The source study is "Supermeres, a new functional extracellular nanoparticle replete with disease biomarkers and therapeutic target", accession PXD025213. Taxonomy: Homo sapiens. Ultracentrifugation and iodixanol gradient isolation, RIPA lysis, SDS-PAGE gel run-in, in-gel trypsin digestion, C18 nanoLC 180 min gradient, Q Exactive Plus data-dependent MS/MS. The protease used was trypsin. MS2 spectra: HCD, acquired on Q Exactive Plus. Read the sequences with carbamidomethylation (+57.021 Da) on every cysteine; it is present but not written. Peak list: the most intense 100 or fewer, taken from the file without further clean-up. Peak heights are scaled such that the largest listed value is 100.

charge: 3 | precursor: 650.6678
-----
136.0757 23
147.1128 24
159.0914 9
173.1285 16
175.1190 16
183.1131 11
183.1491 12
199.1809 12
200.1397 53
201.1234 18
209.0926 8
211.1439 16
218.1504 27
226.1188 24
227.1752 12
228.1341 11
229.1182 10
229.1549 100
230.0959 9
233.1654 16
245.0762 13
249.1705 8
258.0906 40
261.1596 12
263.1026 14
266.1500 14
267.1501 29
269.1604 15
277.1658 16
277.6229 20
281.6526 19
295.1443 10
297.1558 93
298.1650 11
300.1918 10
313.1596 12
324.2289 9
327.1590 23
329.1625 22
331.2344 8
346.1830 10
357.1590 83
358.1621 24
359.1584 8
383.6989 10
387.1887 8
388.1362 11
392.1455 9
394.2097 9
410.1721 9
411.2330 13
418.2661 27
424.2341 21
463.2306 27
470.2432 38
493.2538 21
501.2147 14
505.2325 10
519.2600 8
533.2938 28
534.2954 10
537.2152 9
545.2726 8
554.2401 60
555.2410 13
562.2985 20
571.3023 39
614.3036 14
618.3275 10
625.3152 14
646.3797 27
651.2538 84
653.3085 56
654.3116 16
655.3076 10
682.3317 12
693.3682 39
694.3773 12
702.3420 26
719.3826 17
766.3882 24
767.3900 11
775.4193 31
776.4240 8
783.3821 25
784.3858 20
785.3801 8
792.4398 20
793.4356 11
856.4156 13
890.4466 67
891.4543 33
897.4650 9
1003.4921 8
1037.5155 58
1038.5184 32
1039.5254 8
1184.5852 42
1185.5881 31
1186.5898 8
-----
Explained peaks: 147.11: y1 +K | 218.15: y2 +A | 331.23: y3 +I | 418.27: y4 +S | 533.29: y5 +D | 267.15: y5 2+ | 646.38: y6 +L | 775.42: y7 +E | 890.45: y8 +D | 1037.52: y9 +F | 519.26: y9 2+ | 1184.59: y10 +F | 226.12: b2 +[Delta:H(2)C(2)]-QA | 297.16: b3 +A | 394.21: b4 +P | 554.24: b5 +C | 653.31: b6 +V | 766.39: b7 +L | 200.14: y2-H2O | 201.12: y2-NH3 | 209.09: b2-NH3 | 537.22: b5-NH3 | 269.16: a3 | 625.32: a6 | 357.16: PCV internal | 358.16: DEL internal | 387.19: DSIA internal | 392.15: FDE internal | 410.17: FFD internal | 470.24: PCVL internal | 505.23: FDEL internal | 534.30: y5 iso1 | 555.24: b5 iso1 | 654.31: b6 iso1 | 767.39: b7 iso1 | 776.42: y7 iso1 | 891.45: y8 iso1 | 1038.52: y9 iso1 | 1039.53: y9 iso2 | 1185.59: y10 iso1 | 1186.59: y10 iso2
Assignment: [Delta:H(2)C(2)]-QAAPCVLFFDELDSIAK [90%]
Share of listed intensity explained: 51%; Bonds covered: 15 of 16; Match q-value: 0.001; From protein: Transitional endoplasmic reticulum ATPase (VCP, P55072); Location: 568-584; Precursor neutral mass: 1948.982 Da; Order taken from the database: Q1-A2